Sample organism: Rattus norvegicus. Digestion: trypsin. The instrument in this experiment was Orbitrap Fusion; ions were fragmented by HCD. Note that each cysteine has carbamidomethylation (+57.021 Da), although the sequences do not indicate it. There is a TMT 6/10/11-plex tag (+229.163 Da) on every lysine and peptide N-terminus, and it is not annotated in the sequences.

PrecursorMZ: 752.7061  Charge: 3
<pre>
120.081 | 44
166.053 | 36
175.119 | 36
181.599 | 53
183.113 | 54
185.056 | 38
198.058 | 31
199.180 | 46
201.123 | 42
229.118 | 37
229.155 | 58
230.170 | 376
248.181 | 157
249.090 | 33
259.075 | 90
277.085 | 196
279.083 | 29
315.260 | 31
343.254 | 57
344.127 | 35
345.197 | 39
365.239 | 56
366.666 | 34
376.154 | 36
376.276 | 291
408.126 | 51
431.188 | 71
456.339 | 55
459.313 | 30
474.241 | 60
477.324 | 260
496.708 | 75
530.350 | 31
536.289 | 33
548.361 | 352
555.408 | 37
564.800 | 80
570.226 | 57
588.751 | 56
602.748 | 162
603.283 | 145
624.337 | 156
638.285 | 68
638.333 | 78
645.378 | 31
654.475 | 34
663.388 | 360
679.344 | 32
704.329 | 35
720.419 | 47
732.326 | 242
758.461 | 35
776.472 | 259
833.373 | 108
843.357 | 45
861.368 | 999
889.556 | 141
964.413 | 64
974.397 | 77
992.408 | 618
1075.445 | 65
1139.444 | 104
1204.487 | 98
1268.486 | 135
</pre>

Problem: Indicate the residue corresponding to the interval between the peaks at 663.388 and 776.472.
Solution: The gap amounts to 113.084; the matching residue is leucine or isoleucine (L/I) at residue mass 113.084.

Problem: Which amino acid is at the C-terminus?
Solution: K (lysine).

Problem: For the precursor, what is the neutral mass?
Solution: The m/z less the proton mass (1.00728), all multiplied by 3, is 2255.096 Da.

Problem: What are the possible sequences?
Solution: {"DEEEEMM[+15.9949]EVLLDATK": "very high"}

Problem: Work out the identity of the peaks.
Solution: 201.12 internal EV-CO, 229.12 internal EV, 230.17 intact tag, 249.09 internal M[+15.9949]E-CO, 259.08 internal M[+15.9949]E-H2O, 277.09 internal M[+15.9949]E, 279.08 internal MM[+15.9949], 345.20 b1, 376.15 internal M[+15.9949]EV, 376.28 y1, 408.13 internal EMM[+15.9949], 459.31 y2-H2O, 474.24 b2, 477.32 y2, 530.35 y3-H2O, 548.36 y3, 603.28 b3, 624.34 y9-NH3++, 645.38 y4-H2O, 663.39 y4, 704.33 a4, 732.33 b4, 758.46 y5-H2O, 776.47 y5, 833.37 a5, 843.36 b5-H2O, 861.37 b5, 889.56 y6, 964.41 a6, 974.40 b6-H2O, 992.41 b6, 1075.45 b7-CH4SO, 1139.44 b7, 1204.49 b8-CH4SO, 1268.49 b8

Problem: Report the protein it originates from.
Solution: Tenascin-R (Tnr, Q05546), residues 811 to 825.

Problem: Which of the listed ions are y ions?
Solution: y1, y2, y3, y4, y5 and y6.

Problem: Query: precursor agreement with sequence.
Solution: The m/z calculates to 752.7058, so the error is +0.4 ppm.